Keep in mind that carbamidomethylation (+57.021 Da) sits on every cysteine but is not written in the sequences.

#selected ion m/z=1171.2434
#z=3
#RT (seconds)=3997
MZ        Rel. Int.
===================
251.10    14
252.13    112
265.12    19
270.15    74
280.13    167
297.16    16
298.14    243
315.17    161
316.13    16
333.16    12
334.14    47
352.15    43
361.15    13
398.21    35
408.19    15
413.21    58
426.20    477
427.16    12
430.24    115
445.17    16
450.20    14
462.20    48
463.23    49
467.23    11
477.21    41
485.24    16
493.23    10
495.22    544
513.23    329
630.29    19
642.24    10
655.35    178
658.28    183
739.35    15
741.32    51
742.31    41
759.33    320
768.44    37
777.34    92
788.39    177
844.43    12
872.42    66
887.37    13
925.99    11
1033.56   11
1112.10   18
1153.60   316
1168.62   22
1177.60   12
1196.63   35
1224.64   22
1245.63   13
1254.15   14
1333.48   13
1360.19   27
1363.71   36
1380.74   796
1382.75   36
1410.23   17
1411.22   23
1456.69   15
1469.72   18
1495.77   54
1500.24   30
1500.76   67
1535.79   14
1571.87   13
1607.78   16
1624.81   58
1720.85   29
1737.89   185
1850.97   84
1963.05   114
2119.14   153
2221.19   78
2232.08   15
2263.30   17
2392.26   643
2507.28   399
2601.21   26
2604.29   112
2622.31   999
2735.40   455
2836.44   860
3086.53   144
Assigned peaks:
430.24: y4
655.35: y6
768.44: y7
1153.60: y11
1380.74: y13
1495.77: y14
1624.81: y15
1737.89: y16
1850.97: y17
925.99: y17++
2221.19: y21
2392.26: y23
1196.63: y23++
2507.28: y24
1254.15: y24++
2622.31: y25
2735.40: y26
2836.44: y27
3086.53: y29
298.14: b3
426.20: b4
513.23: b5
777.34: b7
413.21: y4-NH3
1363.71: y13-NH3
1720.85: y16-NH3
1245.63: y24-NH3++
2604.29: y25-H2O
280.13: b3-H2O
408.19: b4-H2O
495.22: b5-H2O
658.28: b6-H2O
759.33: b7-H2O
872.42: b8-H2O
270.15: a3
398.21: a4
485.24: a5
251.10: int(SY)
265.12: int(YT)
297.16: int(SVQ-H2O)
315.17: int(SVQ)
334.14: int(SYT-H2O)
352.15: int(SYT)
493.23: int(YTID)
Top hit: [Gln->pyro-Glu]-QSVQSYTIDDGNTGVLIIEDARPSSNLPQPSAR
ID confidence: almost certain, 99%
Next best: none found
Modified residues: cyclisation to pyroglutamate on the N-terminus | Molecular formula: C149H239N43O55 | Monoisotopic mass: 3510.7227 Da | Precursor error: -4.1 ppm | Matched intensity: 86% | Observed mass: 3510.708 Da

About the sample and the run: The sample was sourced from Schistosoma mansoni. Digestion enzyme: trypsin.